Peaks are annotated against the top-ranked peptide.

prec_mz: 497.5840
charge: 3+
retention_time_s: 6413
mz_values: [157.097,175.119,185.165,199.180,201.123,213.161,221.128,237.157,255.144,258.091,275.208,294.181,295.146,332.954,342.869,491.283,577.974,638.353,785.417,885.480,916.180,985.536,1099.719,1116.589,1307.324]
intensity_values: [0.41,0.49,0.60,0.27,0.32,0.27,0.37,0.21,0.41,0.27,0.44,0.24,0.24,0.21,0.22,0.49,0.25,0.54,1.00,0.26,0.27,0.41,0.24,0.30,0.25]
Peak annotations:
157.097: b2
201.123: int. TV
275.208: y2
295.146: int. FF
491.283: y4
638.353: y5
785.417: y6
985.536: y8
Call: VGSMMTVFFTDKK (confidence 99%)
Modifications: none; Elemental formula: C67H107N15O19S2; Monoisotopic mass: 1489.7309 Da; Error: -0.5 ppm; Explained intensity: 43%; Bonds covered: 6 of 12; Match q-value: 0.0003; Protein: Glutamate-1-semialdehyde 2,1-aminomutase (hemL, O66998); Taxon: Aquifex aeolicus; Order not fixed by the main ion series: V1-G2, S3-M5, T6-V7, T10-D11

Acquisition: In terms of species, the sample is from Aquifex aeolicus. Protease for the digest: trypsin. These are HCD spectra acquired on Q Exactive.